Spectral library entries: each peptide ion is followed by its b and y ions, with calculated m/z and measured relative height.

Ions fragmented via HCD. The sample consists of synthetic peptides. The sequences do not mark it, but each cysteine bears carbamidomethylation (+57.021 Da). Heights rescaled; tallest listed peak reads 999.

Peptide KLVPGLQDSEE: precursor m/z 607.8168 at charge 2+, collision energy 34
* 148.06; 490 "y1"
* 242.19; 100 "b2"
* 277.10; 50 "y2"
* 341.25; 999 "b3"
* 364.14; 30 "y3"
* 438.31; 20 "b4"
* 479.16; 10 "y4"
* 495.33; 30 "b5"
* 607.22; 40 "y5"
* 608.41; 90 "b6"
* 736.47; 50 "b7"
* 851.50; 50 "b8"
* 874.38; 450 "y8"
* 938.53; 50 "b9"
* 1067.57; 50 "b10"

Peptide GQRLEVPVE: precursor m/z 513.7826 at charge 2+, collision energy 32
* 148.06; 300 "y1"
* 247.13; 90 "y2"
* 292.66; 10 "b5^2"
* 342.19; 70 "b3"
* 344.18; 370 "y3"
* 390.72; 490 "b7^2"
* 440.26; 20 "b8^2"
* 443.25; 20 "y4"
* 455.27; 10 "b4"
* 584.32; 619 "b5"
* 683.38; 999 "b6"
* 780.44; 50 "b7"
* 879.50; 290 "b8"

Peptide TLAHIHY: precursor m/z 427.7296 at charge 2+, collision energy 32
* 182.08; 130 "y1"
* 215.14; 290 "b2"
* 285.15; 160 "y4^2"
* 286.18; 20 "b3"
* 319.14; 999 "y2"
* 320.66; 180 "y5^2"
* 337.19; 20 "b6^2"
* 377.21; 100 "y6^2"
* 423.24; 110 "b4"
* 432.22; 230 "y3"
* 536.32; 70 "b5"
* 569.28; 150 "y4"
* 640.32; 460 "y5"
* 673.38; 20 "b6"
* 753.40; 50 "y6"

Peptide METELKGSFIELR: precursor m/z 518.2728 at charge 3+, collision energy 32
* 175.12; 160 "y1"
* 261.09; 240 "b2"
* 265.67; 10 "y4^2"
* 288.20; 320 "y2"
* 339.20; 20 "y5^2"
* 362.14; 30 "b3"
* 417.25; 230 "y3"
* 475.28; 270 "y8^2"
* 491.18; 10 "b4"
* 530.33; 190 "y4"
* 531.82; 230 "y9^2"
* 596.34; 70 "y10^2"
* 646.86; 500 "y11^2"
* 677.40; 120 "y5"
* 711.39; 330 "y12^2"
* 764.43; 140 "y6"
* 821.45; 999 "y7"
* 949.55; 330 "y8"
* 1062.63; 120 "y9"

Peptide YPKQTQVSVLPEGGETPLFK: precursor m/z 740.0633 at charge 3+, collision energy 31
* 147.11; 70 "y1"
* 261.12; 20 "b2"
* 294.18; 140 "y2"
* 373.70; 40 "b6^2"
* 389.22; 20 "b3"
* 407.27; 20 "y3"
* 423.23; 60 "b7^2"
* 466.75; 170 "b8^2"
* 504.32; 460 "y4"
* 516.28; 90 "b9^2"
* 517.28; 50 "b4"
* 537.78; 959 "y10^2"
* 572.82; 30 "b10^2"
* 594.32; 100 "y11^2"
* 605.37; 120 "y5"
* 618.32; 30 "b5"
* 734.41; 40 "y6"
* 746.38; 80 "b6"
* 791.43; 80 "y7"
* 845.45; 90 "b7"
* 848.45; 400 "y8"
* 851.46; 10 "y16^2"
* 915.49; 50 "y17^2"
* 932.48; 130 "b8"
* 977.49; 180 "y9"
* 1031.55; 250 "b9"
* 1074.55; 999 "y10"
* 1144.64; 180 "b10"
* 1187.63; 60 "y11"

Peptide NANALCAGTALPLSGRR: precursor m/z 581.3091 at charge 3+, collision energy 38
* 175.12; 829 "y1"
* 186.09; 709 "b2"
* 300.13; 180 "b3"
* 343.21; 230 "y6^2"
* 371.17; 110 "b4"
* 399.75; 90 "y7^2"
* 435.27; 70 "y8^2"
* 485.79; 50 "y9^2"
* 514.30; 270 "y10^2"
* 549.82; 500 "y11^2"
* 629.84; 999 "y12^2"
* 685.41; 360 "y6"
* 686.38; 659 "y13^2"
* 721.90; 390 "y14^2"
* 778.92; 529 "y15^2"
* 814.44; 100 "y16^2"
* 869.53; 70 "y8"
* 1027.60; 70 "y10"
* 1098.64; 50 "y11"
* 1258.67; 40 "y12"

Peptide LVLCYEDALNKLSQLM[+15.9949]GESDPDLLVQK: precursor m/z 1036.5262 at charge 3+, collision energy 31
* 147.11; 80 "y1"
* 213.16; 959 "b2"
* 275.17; 270 "y2"
* 326.24; 220 "b3"
* 374.24; 340 "y3"
* 406.75; 10 "y7^2"
* 486.27; 80 "b4"
* 487.32; 250 "y4"
* 600.41; 260 "y5"
* 649.34; 50 "b5"
* 660.34; 70 "b11^2"
* 674.33; 50 "y12^2"
* 716.88; 20 "b12^2"
* 778.38; 20 "b6"
* 812.49; 999 "y7"
* 824.42; 20 "b14^2"
* 893.41; 60 "b7"
* 927.51; 170 "y8"
* 959.00; 60 "y17^2"
* 964.44; 80 "b8"
* 1014.55; 320 "y9"
* 1016.02; 70 "y18^2"
* 1072.57; 60 "y19^2"
* 1077.53; 50 "b9"
* 1108.09; 50 "y20^2"
* 1143.59; 100 "y10"
* 1165.60; 110 "y21^2"
* 1191.57; 40 "b10"
* 1200.61; 470 "y11"
* 1230.12; 110 "y22^2"
* 1311.65; 140 "y23^2"
* 1319.67; 40 "b11"
* 1347.65; 170 "y12"
* 1391.67; 60 "y24^2"
* 1432.75; 60 "b12"
* 1448.21; 60 "y25^2"
* 1460.73; 70 "y13"
* 1519.78; 40 "b13"
* 1675.82; 50 "y15"

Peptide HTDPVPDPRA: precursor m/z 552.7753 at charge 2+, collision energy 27
* 239.11; 100 "b2"
* 343.21; 999 "y3"
* 354.14; 140 "b3"
* 550.26; 50 "b5"
* 555.29; 20 "y5"
* 751.41; 160 "y7"
* 762.34; 519 "b7"
* 866.44; 60 "y8"
* 967.48; 40 "y9"

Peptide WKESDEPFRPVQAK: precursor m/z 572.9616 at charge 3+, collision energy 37
* 147.11; 689 "y1"
* 218.15; 599 "y2"
* 315.18; 120 "b2"
* 346.21; 130 "y3"
* 349.72; 30 "y6^2"
* 444.22; 140 "b3"
* 445.28; 20 "y4"
* 471.78; 619 "y8^2"
* 536.30; 360 "y9^2"
* 542.33; 310 "y5"
* 593.81; 110 "y10^2"
* 637.33; 500 "y11^2"
* 646.28; 30 "b5"
* 686.34; 20 "b11^2"
* 698.43; 220 "y6"
* 701.85; 599 "y12^2"
* 750.37; 20 "b12^2"
* 765.90; 280 "y13^2"
* 845.50; 160 "y7"
* 942.55; 999 "y8"
* 1071.59; 190 "y9"
* 1186.62; 220 "y10"
* 1273.65; 190 "y11"
* 1402.70; 80 "y12"

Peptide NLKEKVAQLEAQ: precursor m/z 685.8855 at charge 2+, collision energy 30
* 147.08; 999 "y1"
* 218.11; 769 "y2"
* 228.13; 240 "b2"
* 347.16; 90 "y3"
* 356.23; 50 "b3"
* 456.27; 50 "b8^2"
* 460.24; 100 "y4"
* 485.27; 130 "b4"
* 512.81; 70 "b9^2"
* 572.32; 130 "y10^2"
* 577.33; 190 "b10^2"
* 588.30; 50 "y5"
* 612.85; 200 "b11^2"
* 613.37; 210 "b5"
* 628.86; 60 "y11^2"
* 659.34; 60 "y6"
* 712.44; 140 "b6"
* 758.40; 40 "y7"
* 783.47; 140 "b7"
* 886.50; 70 "y8"
* 911.53; 160 "b8"
* 1015.54; 130 "y9"
* 1024.61; 170 "b9"
* 1143.64; 150 "y10"
* 1153.66; 220 "b10"
* 1224.69; 150 "b11"